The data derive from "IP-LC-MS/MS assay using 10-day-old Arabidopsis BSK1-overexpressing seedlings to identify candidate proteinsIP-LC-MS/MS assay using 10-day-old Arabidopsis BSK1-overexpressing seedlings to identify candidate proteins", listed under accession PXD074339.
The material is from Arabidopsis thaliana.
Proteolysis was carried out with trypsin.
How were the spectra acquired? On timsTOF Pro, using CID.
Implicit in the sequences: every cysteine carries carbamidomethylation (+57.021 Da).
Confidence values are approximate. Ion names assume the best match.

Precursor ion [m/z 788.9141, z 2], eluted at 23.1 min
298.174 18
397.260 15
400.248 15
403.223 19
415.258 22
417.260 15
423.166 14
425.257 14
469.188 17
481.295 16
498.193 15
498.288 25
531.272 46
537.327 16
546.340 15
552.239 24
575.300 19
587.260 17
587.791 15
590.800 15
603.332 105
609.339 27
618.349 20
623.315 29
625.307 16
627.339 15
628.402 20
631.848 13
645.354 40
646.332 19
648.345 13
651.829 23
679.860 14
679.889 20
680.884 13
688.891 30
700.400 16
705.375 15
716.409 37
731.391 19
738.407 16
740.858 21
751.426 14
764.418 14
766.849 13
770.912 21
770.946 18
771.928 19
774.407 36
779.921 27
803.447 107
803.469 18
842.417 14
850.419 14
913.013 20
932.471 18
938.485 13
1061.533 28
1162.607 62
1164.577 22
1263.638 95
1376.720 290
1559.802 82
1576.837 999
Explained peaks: prec = 1576.837, y(12) = 1376.720, y(7) = 803.447, y(5) = 603.332, y(11) = 1263.638, y(10) = 1162.607, y(9)²⁺ = 531.272, b(6) = 645.354, y(6) = 716.409, b(7) = 774.407, y(11)-H2O²⁺ = 623.315, y(9) = 1061.533, prec-H2O²⁺ = 779.921, b(5)-H2O = 498.288, b(4) = 415.258, y(8) = 932.471, y(13)²⁺ = 738.407, y(3) = 417.260, b(6)-H2O = 627.339, y(12)-H2O²⁺ = 679.860
Sequence: TVLTTEESIGENKR
Conf.: firm, 99%
Elemental formula: C65H113N19O26 | Theoretical neutral mass: 1575.8104 Da | Precursor mass error: +2.0 ppm | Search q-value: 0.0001 | Precursor neutral mass: 1575.814 Da | Residues whose order the peaks leave open: G10-E11, N12-R14